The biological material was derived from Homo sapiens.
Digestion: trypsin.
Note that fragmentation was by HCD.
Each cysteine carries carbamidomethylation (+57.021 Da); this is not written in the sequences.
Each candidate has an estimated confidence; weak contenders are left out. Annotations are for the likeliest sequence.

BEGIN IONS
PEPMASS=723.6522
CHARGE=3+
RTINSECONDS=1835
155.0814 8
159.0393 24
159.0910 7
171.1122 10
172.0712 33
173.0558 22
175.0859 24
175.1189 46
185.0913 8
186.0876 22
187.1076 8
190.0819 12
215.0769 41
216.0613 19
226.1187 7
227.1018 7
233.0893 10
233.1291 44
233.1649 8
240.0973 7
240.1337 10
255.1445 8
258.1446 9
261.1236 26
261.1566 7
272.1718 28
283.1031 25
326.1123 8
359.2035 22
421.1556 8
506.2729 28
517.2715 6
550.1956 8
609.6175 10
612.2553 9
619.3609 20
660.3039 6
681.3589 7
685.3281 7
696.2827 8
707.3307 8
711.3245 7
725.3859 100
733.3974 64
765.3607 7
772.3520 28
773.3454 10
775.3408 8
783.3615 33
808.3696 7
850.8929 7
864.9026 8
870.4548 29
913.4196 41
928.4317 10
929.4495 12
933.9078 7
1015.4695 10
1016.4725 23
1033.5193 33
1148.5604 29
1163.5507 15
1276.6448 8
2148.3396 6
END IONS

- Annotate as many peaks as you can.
  175.1189 y1 +R; 272.1718 y2 +P; 359.2035 y3 +S; 506.2729 y4 +F; 619.3609 y5 +L; 733.3974 y6 +N; 870.4548 y7 +H; 1033.5193 y8 +Y; 1148.5604 y9 +D; 1276.6448 y10 +K; 783.3615 y12(2+) +CE; 864.9026 y13(2+) +Y; 913.4196 y14(2+) +P; 159.0393 b1 +[Carbamyl]-D; 216.0613 b2 +G; 255.1445 y2-17; 326.1123 b3-18; 185.0913 internal-SP; 186.0876 internal-GQ; 226.1187 internal-QP; 233.1291 internal-PY-28; 240.1337 internal-EK-18; 258.1446 internal-EK; 261.1236 internal-PY; 421.1556 internal-PYC; 550.1956 internal-PYCE

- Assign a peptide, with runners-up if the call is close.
  [Carbamyl]-DGQPYCEKDYHNLFSPR, probability 99%

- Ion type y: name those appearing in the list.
  y1, y2, y3, y4, y5, y6, y7, y8, y9, y10, y12, y13 and y14.

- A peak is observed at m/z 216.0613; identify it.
  The peak at m/z 216.0613 is b2: the first 2 residues (DG), charge 1+.

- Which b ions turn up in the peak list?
  b1 and b2.

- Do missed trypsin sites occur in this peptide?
  1, namely after K8.